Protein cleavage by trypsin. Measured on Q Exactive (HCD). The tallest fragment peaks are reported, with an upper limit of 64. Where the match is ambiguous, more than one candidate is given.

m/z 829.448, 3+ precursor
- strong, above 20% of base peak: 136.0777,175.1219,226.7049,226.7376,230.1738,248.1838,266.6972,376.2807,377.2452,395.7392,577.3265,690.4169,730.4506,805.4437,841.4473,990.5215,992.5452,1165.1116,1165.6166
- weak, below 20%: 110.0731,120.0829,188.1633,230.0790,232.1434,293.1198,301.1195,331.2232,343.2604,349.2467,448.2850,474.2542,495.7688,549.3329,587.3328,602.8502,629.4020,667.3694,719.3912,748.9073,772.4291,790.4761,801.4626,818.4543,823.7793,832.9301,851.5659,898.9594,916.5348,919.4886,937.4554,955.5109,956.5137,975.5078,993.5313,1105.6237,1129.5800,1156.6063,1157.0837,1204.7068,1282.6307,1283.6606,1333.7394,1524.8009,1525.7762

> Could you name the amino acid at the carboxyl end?
That is arginine (R).

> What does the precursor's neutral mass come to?
2485.322 Da, where the mass equals 3 times (m/z − 1.00728).

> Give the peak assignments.
y1 175.12
y2(2+) 266.70
y3(2+) 331.22
y4 790.48
y4(2+) 395.74
y6 992.55
y7 1105.62
y8 1204.71
y8(2+) 602.85
y9 1333.74
y9(2+) 667.37
y10(2+) 748.91
y12(2+) 841.45
y13(2+) 898.96
y14(2+) 955.51
b1 377.25
b2 448.29
b3 577.33
b4 690.42
b5 805.44
b6 919.49
b7 990.52
b9 1282.63
b16(2+) 1156.61
y6-NH3 975.51
y12-NH3(2+) 832.93
a1 349.25
a3 549.33
prec-NH3(3+) 823.78
N(deam)N internal 230.08
YE internal 293.12
N(deam)NA internal 301.12
immonium F 120.08
immonium Y 136.08
intact tag 230.17

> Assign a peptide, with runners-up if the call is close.
(tmt)-FAEIN(deam)NAYEVLSDEEK(tmt)R (confident)

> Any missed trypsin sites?
Yes, 1: after K16.

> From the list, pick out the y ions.
y1, y2, y3, y4, y6, y7, y8, y9, y10, y12, y13 and y14.